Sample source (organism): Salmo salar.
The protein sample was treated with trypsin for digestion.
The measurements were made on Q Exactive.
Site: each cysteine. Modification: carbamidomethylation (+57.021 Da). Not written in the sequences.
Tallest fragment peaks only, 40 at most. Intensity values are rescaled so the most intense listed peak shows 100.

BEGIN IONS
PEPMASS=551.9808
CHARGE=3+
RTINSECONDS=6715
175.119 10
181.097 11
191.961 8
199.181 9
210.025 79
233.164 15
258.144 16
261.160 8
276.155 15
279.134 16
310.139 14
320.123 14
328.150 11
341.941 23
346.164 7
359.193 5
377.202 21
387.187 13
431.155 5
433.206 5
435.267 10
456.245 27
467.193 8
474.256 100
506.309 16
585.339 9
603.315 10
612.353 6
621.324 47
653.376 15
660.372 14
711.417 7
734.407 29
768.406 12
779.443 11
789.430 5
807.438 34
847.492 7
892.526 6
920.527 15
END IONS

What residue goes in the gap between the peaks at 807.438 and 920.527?
With a residue mass of 113.084, leucine or isoleucine (L/I) matches the gap of 113.089.

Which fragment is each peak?
y2 +EK: 276.155
y3 +T: 377.202
y4 +P: 474.256
y5 +F: 621.324
y6 +L: 734.407
y7 +L: 847.492
b6: 660.372
b7 +F: 807.438
b8 +L: 920.527
y2-H2O: 258.144
y3-H2O: 359.193
y4-H2O: 456.245
y5-H2O: 603.315
b5-H2O: 585.339
b7-H2O: 789.430
a7: 779.443
a8: 892.526
internal-FL-CO: 233.164
internal-FL: 261.160
internal-PTE-H2O: 310.139
internal-FN[Deamidated]G: 320.123
internal-PTE: 328.150
internal-N[Deamidated]GFL: 433.206
internal-FN[Deamidated]GF: 467.193

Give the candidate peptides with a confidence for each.
KIVFN[Deamidated]GFLLFPTEK
Assignment confidence: fairly high

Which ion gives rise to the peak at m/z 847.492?
That's y7 at m/z 847.492, in other words the last 7 residues (LLFPTEK), charge 1+.